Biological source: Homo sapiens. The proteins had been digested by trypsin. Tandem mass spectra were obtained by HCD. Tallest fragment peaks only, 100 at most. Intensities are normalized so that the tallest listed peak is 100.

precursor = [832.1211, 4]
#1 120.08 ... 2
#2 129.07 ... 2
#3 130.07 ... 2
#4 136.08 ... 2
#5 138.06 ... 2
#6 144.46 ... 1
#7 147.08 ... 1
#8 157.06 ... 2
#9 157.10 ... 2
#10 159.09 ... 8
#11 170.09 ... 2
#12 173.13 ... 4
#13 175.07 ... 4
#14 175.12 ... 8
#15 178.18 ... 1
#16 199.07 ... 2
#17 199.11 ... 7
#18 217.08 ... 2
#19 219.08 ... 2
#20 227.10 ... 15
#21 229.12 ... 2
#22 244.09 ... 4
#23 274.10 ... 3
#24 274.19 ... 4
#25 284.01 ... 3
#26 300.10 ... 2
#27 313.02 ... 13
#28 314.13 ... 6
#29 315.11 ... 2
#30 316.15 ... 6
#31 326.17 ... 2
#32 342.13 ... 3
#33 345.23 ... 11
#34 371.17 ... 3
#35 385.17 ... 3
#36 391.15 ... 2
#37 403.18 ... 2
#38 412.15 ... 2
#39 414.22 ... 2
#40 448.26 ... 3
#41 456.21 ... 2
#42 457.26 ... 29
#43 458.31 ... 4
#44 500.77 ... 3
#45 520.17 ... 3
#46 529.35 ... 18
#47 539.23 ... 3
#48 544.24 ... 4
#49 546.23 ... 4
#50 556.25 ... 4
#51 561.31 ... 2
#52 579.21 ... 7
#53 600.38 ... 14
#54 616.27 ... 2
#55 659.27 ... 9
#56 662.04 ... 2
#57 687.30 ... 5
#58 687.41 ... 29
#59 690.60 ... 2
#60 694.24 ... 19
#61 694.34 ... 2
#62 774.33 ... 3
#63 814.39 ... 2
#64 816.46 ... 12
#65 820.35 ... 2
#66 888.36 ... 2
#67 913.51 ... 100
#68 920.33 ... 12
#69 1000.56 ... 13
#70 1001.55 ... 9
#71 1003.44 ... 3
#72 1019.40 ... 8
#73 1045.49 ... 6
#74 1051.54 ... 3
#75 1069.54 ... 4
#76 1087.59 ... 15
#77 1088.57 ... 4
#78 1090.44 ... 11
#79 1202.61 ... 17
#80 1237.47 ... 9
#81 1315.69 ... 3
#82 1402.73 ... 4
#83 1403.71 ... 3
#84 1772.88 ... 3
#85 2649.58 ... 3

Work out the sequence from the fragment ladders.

The 4+ precursor ion, m/z 832.1211, has neutral mass 3324.455 Da.

Start at 19.018 (water plus a proton) and follow the y series from the C-terminus:
y1 175.12: +156.10 = R
y2 274.19: +99.07 = V
y3 345.23: +71.04 = A
y4 458.31: +113.08 = L/I
y5 529.35: +71.04 = A
y6 600.38: +71.03 = A
y7 687.41: +87.03 = S
y8 816.46: +129.05 = E
y9 913.51: +97.05 = P
y10 1000.56: +87.05 = S
y11 1087.59: +87.03 = S
y12 1202.61: +115.02 = D
y13 1315.69: +113.08 = L/I
y14 1402.73: +87.04 = S
Last y ion to whole peptide (MH+): 1922.73 = a stretch of undetermined residues

b series, read from the N-terminus, beginning at a proton (1.007):
b2 175.07: +174.06 = possibly S + S
b4 391.15: +216.08 = a gap consistent with D + T, or E + S
b6 579.21: +188.06 = a gap consistent with G + M, or S + T
b7 694.24: +115.03 = D
b9 920.33: +226.09 = a gap consistent with E + P
b10 1019.40: +99.07 = V
b11 1090.44: +71.04 = A
b12 1237.47: +147.03 = M(+15.99)

Given the precursor mass, the b ion at 1237.47 and the y ion at 1402.73 break bonds that are 686.27 apart: a stretch of undetermined residues

From these steps alone: [174.06 Da][216.08 Da][188.06 Da]D[226.09 Da]VAM[+15.9949][686.27 Da]SLDSSPESAALAVR. Mass does not tell L from I, so L stands for either.

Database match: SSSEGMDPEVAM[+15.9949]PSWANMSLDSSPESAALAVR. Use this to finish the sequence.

- SS: calculated 174.064, observed 174.06
- SE: calculated 216.075, observed 216.08
- GM: calculated 188.062, observed 188.06
- PE: calculated 226.095, observed 226.09
- PSWANM: calculated 686.285, observed 686.27
Calculated mass 3324.458 Da; observed 3324.455 Da.

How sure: 0.95
Fragment ions:
- y(1), 175.12
- y(2), 274.19
- y(3), 345.23
- y(4), 458.31
- y(5), 529.35
- y(6), 600.38
- y(7), 687.41
- y(8), 816.46
- y(9), 913.51
- y(9)++, 457.26
- y(10), 1000.56
- y(10)++, 500.77
- y(11), 1087.59
- y(12), 1202.61
- y(13), 1315.69
- y(14), 1402.73
- b(2), 175.07
- b(4), 391.15
- b(6), 579.21
- b(7), 694.24
- b(9), 920.33
- b(10), 1019.40
- b(11), 1090.44
- b(12), 1237.47
- y(9)-H2O++, 448.26
- b(2)-H2O, 157.06
- b(3)-H2O, 244.09
- a(2), 147.08
- internal-SE-H2O, 199.07
- internal-PE-CO, 199.11
- internal-SE, 217.08
- internal-AM[+15.9949], 219.08
- internal-PE, 227.10
- internal-EV, 229.12
- internal-SEG, 274.10
- internal-SLD, 316.15
- internal-PEV, 326.17
- internal-DPE, 342.13
- internal-PSW, 371.17
- internal-PESA, 385.17
- internal-PESAA, 456.21
- internal-PEVAM[+15.9949], 544.24
- internal-PSWAN, 556.25
- W immonium, 159.09